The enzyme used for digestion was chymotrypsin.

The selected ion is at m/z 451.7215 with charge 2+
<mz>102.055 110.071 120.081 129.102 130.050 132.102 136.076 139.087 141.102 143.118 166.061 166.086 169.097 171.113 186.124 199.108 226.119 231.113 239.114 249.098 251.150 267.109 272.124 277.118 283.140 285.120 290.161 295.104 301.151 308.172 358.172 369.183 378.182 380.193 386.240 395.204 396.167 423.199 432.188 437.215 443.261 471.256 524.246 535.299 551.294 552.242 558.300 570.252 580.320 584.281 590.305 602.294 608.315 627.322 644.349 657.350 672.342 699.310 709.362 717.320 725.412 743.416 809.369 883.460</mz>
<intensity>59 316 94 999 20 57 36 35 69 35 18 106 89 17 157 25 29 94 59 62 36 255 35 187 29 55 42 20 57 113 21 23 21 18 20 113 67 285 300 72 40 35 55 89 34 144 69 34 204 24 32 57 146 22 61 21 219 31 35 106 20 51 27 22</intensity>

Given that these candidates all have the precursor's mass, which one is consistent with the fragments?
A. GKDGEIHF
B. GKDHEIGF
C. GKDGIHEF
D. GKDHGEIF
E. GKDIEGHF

Option C: GKDGIHEF.

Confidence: 0.99
Ion assignments: Imm-H = 110.07 | y_3 = 432.19 | int DGIH = 423.20 | a_6 = 580.32 | y_2-H2O = 277.12 | b_2 = 186.12 | b_6 = 608.32 | int GIH = 308.17 | y_6 = 717.32 | y_1 = 166.09 | Imm-F = 120.08 | b_2-NH3 = 169.10 | int GIHE = 437.22 | Imm-E = 102.06 | y_5 = 602.29 | b_3 = 301.15 | a_5 = 443.26 | b_5 = 471.26 | b_6-H2O = 590.31 | y_6-H2O = 699.31 | b_3-H2O = 283.14 | y_5-H2O = 584.28 | b_7^2 = 369.18 | b_4 = 358.17 | int IHE = 380.19